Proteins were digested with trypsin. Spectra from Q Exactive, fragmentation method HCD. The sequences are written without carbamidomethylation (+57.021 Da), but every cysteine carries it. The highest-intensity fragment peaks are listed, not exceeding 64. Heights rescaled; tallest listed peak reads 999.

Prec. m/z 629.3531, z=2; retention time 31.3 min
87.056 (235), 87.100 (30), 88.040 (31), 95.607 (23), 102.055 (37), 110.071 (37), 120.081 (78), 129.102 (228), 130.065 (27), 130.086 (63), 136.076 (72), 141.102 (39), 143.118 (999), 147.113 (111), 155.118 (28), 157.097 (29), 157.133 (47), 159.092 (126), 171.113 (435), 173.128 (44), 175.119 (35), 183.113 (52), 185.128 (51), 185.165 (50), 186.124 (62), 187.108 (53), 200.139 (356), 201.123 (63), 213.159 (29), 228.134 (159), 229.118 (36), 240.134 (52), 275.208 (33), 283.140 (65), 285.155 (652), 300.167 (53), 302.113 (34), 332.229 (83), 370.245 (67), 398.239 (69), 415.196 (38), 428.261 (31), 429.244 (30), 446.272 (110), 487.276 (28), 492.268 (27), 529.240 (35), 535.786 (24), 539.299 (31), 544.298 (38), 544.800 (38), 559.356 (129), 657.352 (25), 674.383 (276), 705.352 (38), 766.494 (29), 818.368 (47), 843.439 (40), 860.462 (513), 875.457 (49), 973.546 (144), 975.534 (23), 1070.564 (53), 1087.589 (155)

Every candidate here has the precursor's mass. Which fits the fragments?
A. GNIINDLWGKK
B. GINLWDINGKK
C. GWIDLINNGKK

Best fit: B

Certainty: 99%
Identified fragments: 147.113: y(1), 275.208: y(2), 332.229: y(3), 446.272: y(4), 559.356: y(5), 674.383: y(6), 860.462: y(7), 973.546: y(8), 487.276: y(8)²⁺, 1087.589: y(9), 544.298: y(9)²⁺, 171.113: b(2), 285.155: b(3), 398.239: b(4), 129.102: y(1)-H2O, 130.086: y(1)-NH3, 428.261: y(4)-H2O, 429.244: y(4)-NH3, 657.352: y(6)-NH3, 843.439: y(7)-NH3, 1070.564: y(9)-NH3, 535.786: y(9)-NH3²⁺, 143.118: a(2), 370.245: a(4), 186.124: int. GK, 200.139: int. IN-CO, 201.123: int. DI-CO, 228.134: int. IN, 229.118: int. DI, 300.167: int. NGK, 302.113: int. WD, 415.196: int. LWD, 529.240: int. NLWD, 87.056: N immonium, 88.040: D immonium, 159.092: W immonium, 544.800: y(9)²⁺ 13C